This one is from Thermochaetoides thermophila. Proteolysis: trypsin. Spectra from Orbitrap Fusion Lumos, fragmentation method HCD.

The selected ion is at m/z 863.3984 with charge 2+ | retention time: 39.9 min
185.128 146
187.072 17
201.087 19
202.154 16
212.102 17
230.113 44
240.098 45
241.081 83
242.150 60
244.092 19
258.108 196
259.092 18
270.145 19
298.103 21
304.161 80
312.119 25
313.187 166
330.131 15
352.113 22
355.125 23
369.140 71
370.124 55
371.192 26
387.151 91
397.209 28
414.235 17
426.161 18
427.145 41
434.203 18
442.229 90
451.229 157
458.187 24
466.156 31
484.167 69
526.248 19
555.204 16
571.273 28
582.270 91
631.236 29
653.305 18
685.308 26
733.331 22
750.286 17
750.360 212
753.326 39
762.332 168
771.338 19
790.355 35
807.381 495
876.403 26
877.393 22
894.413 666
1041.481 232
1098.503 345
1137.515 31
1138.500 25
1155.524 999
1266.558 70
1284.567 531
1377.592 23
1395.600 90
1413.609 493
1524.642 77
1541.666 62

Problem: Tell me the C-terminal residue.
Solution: The residue is arginine (R).

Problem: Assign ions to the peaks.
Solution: 185.128 b_2; 187.072 internal EG; 230.113 internal QE-28; 240.098 internal QE-18; 241.081 internal EE-18; 242.150 internal LQ; 244.092 internal EGG; 258.108 internal QE; 259.092 internal EE; 304.161 y_2; 313.187 b_3; 369.140 internal QEE-18; 371.192 internal LQE; 387.151 internal QEE; 414.235 a_4; 434.203 y_3-17; 442.229 b_4; 451.229 y_3; 571.273 b_5; 582.270 y_4; 653.305 y_5; 685.308 b_7; 733.331 y_6-17; 750.360 y_6; 762.332 y_14-18^2; 771.338 y_14^2; 790.355 y_7-17; 807.381 y_7; 876.403 y_8-18; 877.393 y_8-17; 894.413 y_8; 1041.481 y_9; 1098.503 y_10; 1137.515 y_11-18; 1138.500 y_11-17; 1155.524 y_11; 1266.558 y_12-18; 1284.567 y_12; 1395.600 y_13-18; 1413.609 y_13; 1524.642 y_14-17; 1541.666 y_14

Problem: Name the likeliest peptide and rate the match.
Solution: ALQEEGGFSGPAMFER
Estimated confidence: 99%

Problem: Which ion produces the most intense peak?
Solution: Identity of m/z 1155.524: y_11 - the last 11 residues (GGFSGPAMFER), charge 1+.